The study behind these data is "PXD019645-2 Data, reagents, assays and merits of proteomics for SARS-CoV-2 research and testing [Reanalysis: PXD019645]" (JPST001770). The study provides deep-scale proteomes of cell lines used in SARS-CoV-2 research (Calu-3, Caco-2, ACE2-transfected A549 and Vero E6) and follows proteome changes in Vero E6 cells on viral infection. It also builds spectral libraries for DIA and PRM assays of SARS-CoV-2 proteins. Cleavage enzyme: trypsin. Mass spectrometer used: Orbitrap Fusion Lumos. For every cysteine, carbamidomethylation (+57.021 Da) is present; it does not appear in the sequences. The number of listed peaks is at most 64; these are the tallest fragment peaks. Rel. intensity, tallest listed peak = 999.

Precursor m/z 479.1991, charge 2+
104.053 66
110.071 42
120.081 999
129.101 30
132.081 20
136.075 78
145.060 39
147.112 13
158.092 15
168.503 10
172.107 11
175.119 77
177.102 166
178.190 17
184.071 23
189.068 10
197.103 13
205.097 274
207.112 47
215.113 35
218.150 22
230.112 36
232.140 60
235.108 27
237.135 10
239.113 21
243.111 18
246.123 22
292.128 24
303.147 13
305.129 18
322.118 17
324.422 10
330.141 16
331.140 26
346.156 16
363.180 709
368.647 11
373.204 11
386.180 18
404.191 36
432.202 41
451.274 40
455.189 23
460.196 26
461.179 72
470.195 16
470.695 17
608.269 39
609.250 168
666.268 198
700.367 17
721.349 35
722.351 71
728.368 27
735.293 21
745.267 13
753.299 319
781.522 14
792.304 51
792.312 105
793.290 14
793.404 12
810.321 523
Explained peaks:
104.05	immonium M
120.08	immonium F
158.09	y1-NH3
175.12	y1
177.10	a2
205.10	b2
215.11	y2-NH3
232.14	y2
239.11	y4++
460.20	y4-NH3
470.20	precursor-H2O++
470.70	precursor-H2O++ iso1
735.29	y6-H2O
753.30	y6
Peptide: GFM(+15.99)EMNGR [0.75] / GFMEM(+15.99)NGR [0.10]
Too few site-determining ions to place the modification firmly.